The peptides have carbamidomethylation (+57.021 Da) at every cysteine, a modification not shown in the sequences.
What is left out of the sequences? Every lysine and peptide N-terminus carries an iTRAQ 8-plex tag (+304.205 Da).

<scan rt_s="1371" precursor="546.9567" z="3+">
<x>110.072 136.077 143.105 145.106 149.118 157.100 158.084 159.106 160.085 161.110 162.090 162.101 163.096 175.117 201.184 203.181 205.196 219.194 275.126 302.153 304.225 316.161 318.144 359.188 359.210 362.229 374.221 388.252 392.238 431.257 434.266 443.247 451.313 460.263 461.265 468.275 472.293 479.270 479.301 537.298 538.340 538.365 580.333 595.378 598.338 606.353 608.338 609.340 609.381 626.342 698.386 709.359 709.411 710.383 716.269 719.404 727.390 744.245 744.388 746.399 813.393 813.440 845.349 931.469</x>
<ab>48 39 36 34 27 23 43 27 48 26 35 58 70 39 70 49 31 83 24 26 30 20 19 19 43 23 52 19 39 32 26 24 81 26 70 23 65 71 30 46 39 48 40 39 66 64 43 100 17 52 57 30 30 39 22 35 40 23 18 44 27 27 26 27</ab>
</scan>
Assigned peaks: 392.238 (b1); 451.313 (y1); 461.265 (b2-H2O); 479.270 (b2); 538.340 (y2); 598.338 (a3); 608.338 (b3-H2O); 626.342 (b3); 698.386 (y3); 727.390 (b4); 813.393 (y4)
First choice: SSFTVDCSK
Confidence: confident, 99%
PTMs: only the fixed ones
Elemental formula: C56[13C]14H115N17[15N]2O23S
Calculated mass: 1637.8544 Da
Mass error: -3.8 ppm
Intensity explained: 23%
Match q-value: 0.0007
Species: Felis catus
Precursor neutral mass: 1637.848 Da

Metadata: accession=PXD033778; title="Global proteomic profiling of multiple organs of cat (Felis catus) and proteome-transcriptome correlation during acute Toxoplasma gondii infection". The sample was obtained from Felis catus. Peptides were produced with trypsin as the protease. What were the spectra measured on? TripleTOF 5600.